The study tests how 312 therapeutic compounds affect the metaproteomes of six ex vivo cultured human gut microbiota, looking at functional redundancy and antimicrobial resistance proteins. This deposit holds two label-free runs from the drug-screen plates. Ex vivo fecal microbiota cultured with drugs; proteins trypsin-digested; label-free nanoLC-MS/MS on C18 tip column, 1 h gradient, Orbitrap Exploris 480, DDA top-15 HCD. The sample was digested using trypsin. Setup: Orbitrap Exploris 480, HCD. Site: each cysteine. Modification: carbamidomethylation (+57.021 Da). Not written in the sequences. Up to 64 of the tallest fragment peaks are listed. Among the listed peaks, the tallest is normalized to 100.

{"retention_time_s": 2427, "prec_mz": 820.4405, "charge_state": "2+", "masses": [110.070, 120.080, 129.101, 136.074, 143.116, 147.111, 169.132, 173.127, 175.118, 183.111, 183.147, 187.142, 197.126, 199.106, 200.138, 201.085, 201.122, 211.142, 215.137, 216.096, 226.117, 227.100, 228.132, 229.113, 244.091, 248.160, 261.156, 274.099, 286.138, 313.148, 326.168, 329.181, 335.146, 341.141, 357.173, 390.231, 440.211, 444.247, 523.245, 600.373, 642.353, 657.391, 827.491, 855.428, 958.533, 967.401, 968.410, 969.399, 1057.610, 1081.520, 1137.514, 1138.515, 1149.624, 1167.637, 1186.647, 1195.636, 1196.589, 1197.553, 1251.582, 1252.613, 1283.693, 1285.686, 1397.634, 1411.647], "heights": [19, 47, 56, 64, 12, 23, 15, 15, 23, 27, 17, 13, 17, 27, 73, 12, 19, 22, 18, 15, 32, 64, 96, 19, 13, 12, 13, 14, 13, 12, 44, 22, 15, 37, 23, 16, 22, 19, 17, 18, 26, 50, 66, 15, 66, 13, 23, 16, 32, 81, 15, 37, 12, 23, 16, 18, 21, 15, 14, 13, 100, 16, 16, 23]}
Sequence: AGVEPEVMGLGPIAATK
Match confidence: 99%
Molecular formula: C72H122N18O23S | Monoisotopic mass: 1638.8651 Da | Explained intensity: 42%
Peak annotations:
147.111 y1
248.160 y2
390.231 y4
600.373 y6
657.391 y7
827.491 y9
958.533 y10
1057.610 y11
1186.647 y12
1283.693 y13
642.353 y13²⁺
228.132 b3
357.173 b4
129.101 y1-H2O
200.138 a3
329.181 a4
286.138 GVE internal
326.168 VEP internal